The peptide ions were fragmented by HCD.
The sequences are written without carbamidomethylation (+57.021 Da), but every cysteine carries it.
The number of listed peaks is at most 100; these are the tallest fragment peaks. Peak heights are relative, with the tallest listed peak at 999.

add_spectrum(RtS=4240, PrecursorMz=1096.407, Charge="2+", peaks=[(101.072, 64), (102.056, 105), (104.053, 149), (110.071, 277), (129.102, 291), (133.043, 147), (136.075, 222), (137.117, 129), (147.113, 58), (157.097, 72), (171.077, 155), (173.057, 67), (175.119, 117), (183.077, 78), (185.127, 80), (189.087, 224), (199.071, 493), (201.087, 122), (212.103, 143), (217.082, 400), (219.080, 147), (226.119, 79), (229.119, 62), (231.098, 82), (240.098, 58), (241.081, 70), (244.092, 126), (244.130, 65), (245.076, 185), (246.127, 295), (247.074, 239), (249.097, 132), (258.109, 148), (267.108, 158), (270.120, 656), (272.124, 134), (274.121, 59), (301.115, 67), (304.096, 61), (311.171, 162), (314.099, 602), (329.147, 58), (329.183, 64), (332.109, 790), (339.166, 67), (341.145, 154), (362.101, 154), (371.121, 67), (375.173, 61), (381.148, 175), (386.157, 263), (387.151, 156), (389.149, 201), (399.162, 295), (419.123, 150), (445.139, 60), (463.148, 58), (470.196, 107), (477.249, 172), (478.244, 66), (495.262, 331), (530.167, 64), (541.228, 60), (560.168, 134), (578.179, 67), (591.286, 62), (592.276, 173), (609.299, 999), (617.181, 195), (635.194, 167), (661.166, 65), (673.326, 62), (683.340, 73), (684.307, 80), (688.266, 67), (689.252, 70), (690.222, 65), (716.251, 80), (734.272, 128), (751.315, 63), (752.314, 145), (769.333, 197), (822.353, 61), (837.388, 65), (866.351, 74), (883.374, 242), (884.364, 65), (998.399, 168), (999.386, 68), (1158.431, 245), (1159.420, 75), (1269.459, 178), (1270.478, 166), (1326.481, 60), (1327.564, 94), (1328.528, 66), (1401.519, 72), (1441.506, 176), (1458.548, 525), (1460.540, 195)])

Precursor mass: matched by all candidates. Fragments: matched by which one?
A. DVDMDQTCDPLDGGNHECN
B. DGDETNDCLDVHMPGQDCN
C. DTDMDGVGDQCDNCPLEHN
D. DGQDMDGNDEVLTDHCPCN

Pick C, DTDMDGVGDQCDNCPLEHN.

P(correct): 99%
Peak assignments:
101.072,immonium Q
102.056,immonium E
104.053,immonium M
110.071,immonium H
129.102,int. GV-CO
133.043,immonium C(cam)
157.097,int. GV
173.057,int. DG
189.087,a2
199.071,b2-H2O
217.082,b2
219.080,int. DM-CO
244.092,int. DQ
247.074,int. DM
249.097,int. EH-H2O
267.108,int. EH
270.120,y2
272.124,int. DGV
301.115,int. GDQ
304.096,int. MDG
314.099,b3-H2O
329.147,int. DGVG
332.109,b3
362.101,int. DMD
381.148,y3-H2O
399.162,y3
419.123,int. DMDG
445.139,b4-H2O
463.148,b4
477.249,int. PLEH
560.168,b5-H2O
578.179,b5
591.286,y5-H2O
592.276,y5-NH3
609.299,y5
617.181,b6-H2O
635.194,b6
716.251,b7-H2O
734.272,b7
751.315,y6-H2O
752.314,y6-NH3
769.333,y6
866.351,y7-NH3
883.374,y7
998.399,y8
1158.431,y9
1269.459,y10-NH3
1401.519,y11
1441.506,y12-NH3
1458.548,y12